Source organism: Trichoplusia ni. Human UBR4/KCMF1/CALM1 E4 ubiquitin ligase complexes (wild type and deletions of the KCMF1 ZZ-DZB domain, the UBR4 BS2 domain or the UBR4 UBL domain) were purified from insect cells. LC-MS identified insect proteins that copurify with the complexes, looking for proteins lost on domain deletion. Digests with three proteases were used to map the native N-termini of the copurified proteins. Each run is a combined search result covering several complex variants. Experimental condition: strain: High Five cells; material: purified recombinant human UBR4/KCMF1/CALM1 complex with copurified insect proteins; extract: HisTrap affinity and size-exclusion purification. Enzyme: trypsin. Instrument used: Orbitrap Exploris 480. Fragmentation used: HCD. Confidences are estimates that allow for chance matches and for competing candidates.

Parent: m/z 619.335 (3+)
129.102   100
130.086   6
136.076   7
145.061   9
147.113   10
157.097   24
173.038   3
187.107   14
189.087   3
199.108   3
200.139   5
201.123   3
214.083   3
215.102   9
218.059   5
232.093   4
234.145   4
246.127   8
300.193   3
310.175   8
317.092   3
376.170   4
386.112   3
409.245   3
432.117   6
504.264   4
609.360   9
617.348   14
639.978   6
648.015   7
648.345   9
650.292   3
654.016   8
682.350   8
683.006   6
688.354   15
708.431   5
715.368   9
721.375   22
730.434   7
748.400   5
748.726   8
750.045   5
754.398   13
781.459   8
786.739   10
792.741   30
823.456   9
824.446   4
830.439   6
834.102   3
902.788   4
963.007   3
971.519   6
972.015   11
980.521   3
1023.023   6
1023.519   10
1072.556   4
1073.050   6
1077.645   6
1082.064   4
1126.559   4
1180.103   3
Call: KPMFLISSEDVSLVYK, 99%
PTMs: none
Bond coverage: 9 of 15
Protein: Midasin (LOC113494871, A0A7E5VLK3)
Residues: 3468-3483
Organism: Trichoplusia ni
Assigned peaks: y1-H2O (129.10); y1-NH3 (130.09); imm. Y (136.08); y1 (147.11); y2 (310.18); y3 (409.25); b4 (504.26); y5 (609.36); b5 (617.35); y6 (708.43); b13-H2O 2+ (715.37); b6 (730.43); y7 (823.46); y10 (1126.56)